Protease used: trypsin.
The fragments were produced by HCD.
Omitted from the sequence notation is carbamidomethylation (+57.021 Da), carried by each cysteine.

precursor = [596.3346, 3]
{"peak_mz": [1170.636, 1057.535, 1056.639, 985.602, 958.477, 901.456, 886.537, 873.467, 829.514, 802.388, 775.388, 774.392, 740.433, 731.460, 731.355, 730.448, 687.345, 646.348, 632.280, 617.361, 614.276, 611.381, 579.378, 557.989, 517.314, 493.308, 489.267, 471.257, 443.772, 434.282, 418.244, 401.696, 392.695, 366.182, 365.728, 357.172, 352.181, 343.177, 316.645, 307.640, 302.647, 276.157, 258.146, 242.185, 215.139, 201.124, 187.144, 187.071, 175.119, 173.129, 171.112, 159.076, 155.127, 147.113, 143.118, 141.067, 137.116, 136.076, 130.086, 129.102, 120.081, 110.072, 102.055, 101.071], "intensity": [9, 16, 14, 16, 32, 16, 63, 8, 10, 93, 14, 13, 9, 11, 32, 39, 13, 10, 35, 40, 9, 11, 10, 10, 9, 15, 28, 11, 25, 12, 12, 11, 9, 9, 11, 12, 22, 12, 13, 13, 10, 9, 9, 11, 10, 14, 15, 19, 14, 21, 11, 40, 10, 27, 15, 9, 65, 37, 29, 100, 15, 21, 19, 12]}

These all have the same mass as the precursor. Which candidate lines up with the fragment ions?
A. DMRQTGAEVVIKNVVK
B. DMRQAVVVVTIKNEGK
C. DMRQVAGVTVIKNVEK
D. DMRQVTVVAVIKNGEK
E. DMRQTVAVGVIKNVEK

Best fit: E

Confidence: very strong
Explained peaks: 101.071 (immonium Q), 102.055 (immonium E), 129.102 (y1-H2O), 130.086 (y1-NH3), 143.118 (internal VA-CO), 147.113 (y1), 171.112 (internal VA), 173.129 (internal TV-CO), 201.124 (internal TV), 242.185 (internal IK), 258.146 (y2-H2O), 276.157 (y2), 307.640 (b5-H2O++), 316.645 (b5++), 357.172 (b6-H2O++), 365.728 (y6++), 366.182 (b6++), 392.695 (b7-H2O++), 401.696 (b7++), 443.772 (y8++), 471.257 (y4-H2O), 489.267 (y4), 493.308 (y9++), 557.989 (y15+++), 614.276 (b5-H2O), 617.361 (y5), 632.280 (b5), 730.448 (y6), 731.355 (b6), 774.392 (a7), 802.388 (b7), 829.514 (y7), 873.467 (a8), 886.537 (y8), 901.456 (b8), 958.477 (b9), 985.602 (y9), 1056.639 (y10), 1057.535 (b10), 1170.636 (b11)